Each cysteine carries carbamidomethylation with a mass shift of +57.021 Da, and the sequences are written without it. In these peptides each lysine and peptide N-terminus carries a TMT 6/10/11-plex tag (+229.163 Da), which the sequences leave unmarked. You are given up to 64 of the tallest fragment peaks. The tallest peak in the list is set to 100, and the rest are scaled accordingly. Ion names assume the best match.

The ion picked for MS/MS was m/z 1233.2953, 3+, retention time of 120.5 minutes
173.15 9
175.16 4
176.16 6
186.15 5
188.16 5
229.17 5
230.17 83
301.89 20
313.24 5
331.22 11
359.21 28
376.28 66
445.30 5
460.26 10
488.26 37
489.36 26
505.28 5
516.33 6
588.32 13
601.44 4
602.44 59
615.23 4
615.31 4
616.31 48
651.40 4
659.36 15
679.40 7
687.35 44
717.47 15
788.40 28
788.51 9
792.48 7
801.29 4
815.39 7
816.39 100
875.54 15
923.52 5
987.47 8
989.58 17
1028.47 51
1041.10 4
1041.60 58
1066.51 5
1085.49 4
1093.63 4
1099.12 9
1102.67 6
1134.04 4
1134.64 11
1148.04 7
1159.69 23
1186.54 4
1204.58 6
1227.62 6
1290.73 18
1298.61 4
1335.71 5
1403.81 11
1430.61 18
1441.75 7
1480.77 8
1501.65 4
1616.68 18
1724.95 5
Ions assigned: 376.28: y1; 489.36: y2; 602.44: y3; 717.47: y4; 788.51: y5; 875.54: y6; 989.58: y7; 1102.67: y8; 1159.69: y9; 1290.73: y10; 1403.81: y11; 1724.95: y14; 1041.60: y15++; 1099.12: y16++; 1134.64: y17++; 1335.71: y21++; 1441.75: y23++; 359.21: b1; 488.26: b2; 616.31: b3; 687.35: b4; 816.39: b5; 1028.47: b7; 1085.49: b8; 1186.54: b9; 1430.61: b11; 1501.65: b12; 1616.68: b13; 987.47: b14++; 1066.51: b16++; 1148.04: b17++; 1204.58: b18++; 1298.61: b20++; 331.22: a1; 460.26: a2; 588.32: a3; 659.36: a4; 788.40: a5; 1227.62: parent-NH3+++; 445.30: int. KS; 516.33: int. KSA; 615.23: int. PDGTED; 679.40: int. KSAY; 230.17: intact tag
Proposed peptide: EEQAEPDGTEDADKSAYLMGLNSADLLK
Est. probability: 0.99
Other contenders: -
Mods: only the fixed ones
Elemental formula: C150[13C]12H260N35[15N]3O57S
Monoisotopic mass: 3696.8649 Da
Cleavages seen: 24 of 27
From protein: Myosin-6 (Myh6, Q02566)
Location: 371-398
Species: Mus musculus
Residues whose order the peaks leave open: P6-D7, E10-D11, S15-A16

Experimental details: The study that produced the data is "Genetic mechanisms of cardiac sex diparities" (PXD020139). The analysed material came from Mus musculus. Sample conditions: material: heart; mixed conditions: sexes and strains or genotypes in one TMT set; fraction: 3. The digesting enzyme was trypsin. The mass spectrometer used was Q Exactive HF, with HCD as the fragmentation method.